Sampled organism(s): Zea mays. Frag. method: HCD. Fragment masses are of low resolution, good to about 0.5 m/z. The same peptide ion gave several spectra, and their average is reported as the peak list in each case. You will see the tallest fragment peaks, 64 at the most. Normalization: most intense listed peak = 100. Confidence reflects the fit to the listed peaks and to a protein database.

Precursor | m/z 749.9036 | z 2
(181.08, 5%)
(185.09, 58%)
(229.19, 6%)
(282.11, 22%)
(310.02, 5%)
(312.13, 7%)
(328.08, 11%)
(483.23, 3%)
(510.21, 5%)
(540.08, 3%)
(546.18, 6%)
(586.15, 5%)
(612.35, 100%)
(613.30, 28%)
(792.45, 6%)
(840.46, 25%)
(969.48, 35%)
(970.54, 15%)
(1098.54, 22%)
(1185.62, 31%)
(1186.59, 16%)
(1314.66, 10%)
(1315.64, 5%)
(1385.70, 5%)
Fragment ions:
612.35: y6
840.46: y8 +EV
969.48: y9 +E
1098.54: y10 +E
1185.62: y11 +S
1314.66: y12 +E
1385.70: y13 +A
185.09: b2 +LA
613.30: y6 iso1
970.54: y9 iso1
1186.59: y11 iso1
1315.64: y12 iso1
Possible sequences:
  LAESEEEVPLALAK: 99%
Modified residues: none | Molecular formula: C66H111N15O24 | Calculated mass: 1497.7926 Da | Matched intensity: 81% | Bonds covered: 7 of 13 | Order not shown by the fragments: E7-V8, P9-K14